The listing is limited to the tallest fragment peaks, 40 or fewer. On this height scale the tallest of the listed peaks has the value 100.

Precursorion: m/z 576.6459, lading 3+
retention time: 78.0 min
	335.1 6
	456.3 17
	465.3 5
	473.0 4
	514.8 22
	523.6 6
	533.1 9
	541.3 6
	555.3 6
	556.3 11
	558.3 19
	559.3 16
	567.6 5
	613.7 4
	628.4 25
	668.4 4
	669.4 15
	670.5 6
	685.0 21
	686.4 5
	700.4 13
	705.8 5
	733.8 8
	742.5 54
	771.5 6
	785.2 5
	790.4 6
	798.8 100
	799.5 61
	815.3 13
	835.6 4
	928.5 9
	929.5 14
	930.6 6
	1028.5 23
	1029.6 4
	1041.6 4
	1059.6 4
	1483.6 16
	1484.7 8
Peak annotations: 700.4: y6, 799.5: y7 +V, 1059.6: y9 +EM, 556.3: b6, 669.4: b7 +I, 929.5: b9 +EM, 465.3: b9^2+, 1028.5: b10 +V, 514.8: b10^2+, 628.4: b12^2+ +NL, 685.0: b13^2+ +L, 1483.6: b14 +D, 742.5: b14^2+, 798.8: b15^2+ +I, 1041.6: y9-H2O, 456.3: b9-H2O^2+ or y4-NH3, 670.5: b7 M+1, 1029.6: b10 M+1, 1484.7: b14 M+1
Assignment: DAALNAIEMVNLLDII
Match confidence: 90%
Modifications: none; Precursor error: -1.0 ppm; Bonds covered: 8 of 15; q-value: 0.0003; Order not shown by the fragments: D1-A6, E8-M9, N11-L12

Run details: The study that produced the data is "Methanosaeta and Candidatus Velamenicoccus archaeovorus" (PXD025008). Digestion protease: trypsin. Recorded with CID fragmentation (instrument: LTQ Orbitrap Velos). MS2 resolution: low (0.5 m/z tolerance).